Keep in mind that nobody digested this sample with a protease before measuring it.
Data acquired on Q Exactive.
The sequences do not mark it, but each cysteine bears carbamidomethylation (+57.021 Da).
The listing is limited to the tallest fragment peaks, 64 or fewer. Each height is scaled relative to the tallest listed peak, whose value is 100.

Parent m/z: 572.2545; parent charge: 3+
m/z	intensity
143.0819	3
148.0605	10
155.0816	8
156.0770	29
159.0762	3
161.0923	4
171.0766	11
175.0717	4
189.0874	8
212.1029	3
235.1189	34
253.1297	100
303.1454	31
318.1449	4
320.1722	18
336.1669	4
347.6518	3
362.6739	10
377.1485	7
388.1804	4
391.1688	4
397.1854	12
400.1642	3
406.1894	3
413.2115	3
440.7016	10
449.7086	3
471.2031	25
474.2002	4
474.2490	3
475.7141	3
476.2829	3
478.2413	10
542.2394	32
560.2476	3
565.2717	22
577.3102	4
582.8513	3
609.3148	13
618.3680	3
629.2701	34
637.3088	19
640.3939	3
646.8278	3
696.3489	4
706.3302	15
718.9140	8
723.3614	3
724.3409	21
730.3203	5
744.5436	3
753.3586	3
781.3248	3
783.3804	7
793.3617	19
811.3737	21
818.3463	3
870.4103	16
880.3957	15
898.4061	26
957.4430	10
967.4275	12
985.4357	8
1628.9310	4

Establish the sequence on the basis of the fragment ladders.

Since the precursor at m/z 572.2545 has charge 3+, its neutral mass is 1713.742 Da.

Here is the y series, read from the C-terminus and starting from water plus a proton (19.018):
y1 156.0770: +137.0592 = H
y2 253.1297: +97.0527 = P
y3 400.1642: +147.0345 = M(+15.99)
y4 471.2031: +71.0389 = A
y5 542.2394: +71.0363 = A
y6 629.2701: +87.0307 = S
y7 730.3203: +101.0502 = T
Delta (MH+ - last y): 984.43 = residues left unassigned

b series, read from the N-terminus, beginning at a proton (1.007):
b2 320.1722: +319.1649 = tentatively R + Y, order unknown
b4 474.2490: +154.0768 = tentatively G + P, order unknown
b5 637.3088: +163.0598 = Y
b6 724.3409: +87.0321 = S
b7 811.3737: +87.0328 = S
b8 898.4061: +87.0324 = S
b9 985.4357: +87.0296 = S

What the steps support is <gap 319.1649><gap 154.0768>YSSSSTSAAM[Oxidation]PH; they leave the rest open.

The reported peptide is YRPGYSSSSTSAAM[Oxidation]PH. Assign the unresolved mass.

YR weighs 319.164, for the gap of 319.1649.
PG weighs 154.074, for the gap of 154.0768.
Total: 1713.742 Da calculated, 1713.742 Da from the precursor.

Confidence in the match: firm, 99%
Fragment annotation:
156.0770  y1+
253.1297  y2+
400.1642  y3+
471.2031  y4+
542.2394  y5+
629.2701  y6+
730.3203  y7+
320.1722  b2+
474.2490  b4+
637.3088  b5+
724.3409  b6+
362.6739  b6++
811.3737  b7+
406.1894  b7++
898.4061  b8+
449.7086  b8++
985.4357  b9+
235.1189  y2-H2O+
336.1669  y3-CH4SO+
478.2413  y5-CH4SO+
565.2717  y6-CH4SO+
303.1454  b2-NH3+
706.3302  b6-H2O+
793.3617  b7-H2O+
397.1854  b7-H2O++
880.3957  b8-H2O+
440.7016  b8-H2O++
967.4275  b9-H2O+
609.3148  a5+
696.3489  a6+
783.3804  a7+
870.4103  a8+
957.4430  a9+
143.0819  internal-AA
155.0816  internal-PG
159.0762  internal-SA
161.0923  internal-ST-CO
171.0766  internal-ST-H2O
175.0717  internal-SS
189.0874  internal-ST
318.1449  internal-PGY
377.1485  internal-SAAM[Oxidation]